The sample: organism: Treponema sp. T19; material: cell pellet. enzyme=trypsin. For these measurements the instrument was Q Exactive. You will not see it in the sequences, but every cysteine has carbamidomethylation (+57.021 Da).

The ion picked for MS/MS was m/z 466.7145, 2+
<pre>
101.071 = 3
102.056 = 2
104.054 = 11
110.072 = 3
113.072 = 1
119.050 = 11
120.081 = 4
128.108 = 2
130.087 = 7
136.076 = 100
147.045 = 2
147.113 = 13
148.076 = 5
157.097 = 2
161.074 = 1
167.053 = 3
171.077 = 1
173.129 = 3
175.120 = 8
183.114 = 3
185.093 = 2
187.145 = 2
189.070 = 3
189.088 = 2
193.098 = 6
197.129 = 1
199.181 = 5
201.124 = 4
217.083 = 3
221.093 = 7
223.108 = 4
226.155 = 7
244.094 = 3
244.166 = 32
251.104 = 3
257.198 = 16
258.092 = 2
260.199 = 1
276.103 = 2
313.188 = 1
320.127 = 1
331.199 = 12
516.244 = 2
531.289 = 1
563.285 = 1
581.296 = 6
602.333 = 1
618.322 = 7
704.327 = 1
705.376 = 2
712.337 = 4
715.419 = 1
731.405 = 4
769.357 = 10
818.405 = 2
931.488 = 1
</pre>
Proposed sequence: YGMSYSPK (confidence 0.99)
Elemental formula: C42H61N9O13S; Calculated mass: 931.4110 Da; Mass error: +3.7 ppm; Explained intensity: 67%; Bonds covered: 6 of 7; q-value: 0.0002
Assigned peaks: y1 = 147.11, y2 = 244.17, y3 = 331.20, y5 = 581.30, y6 = 712.34, y7 = 769.36, b2 = 221.09, y1-17 = 130.09, y2-18 = 226.16, y3-18 = 313.19, y5-18 = 563.29, a2 = 193.10, SP-28 internal = 157.10, GM-28 internal = 161.07, SP internal = 185.09, GM internal = 189.07, SY-28 internal = 223.11, SY internal = 251.10, GMS-18 internal = 258.09, GMS internal = 276.10, imm. M = 104.05, imm. Y = 136.08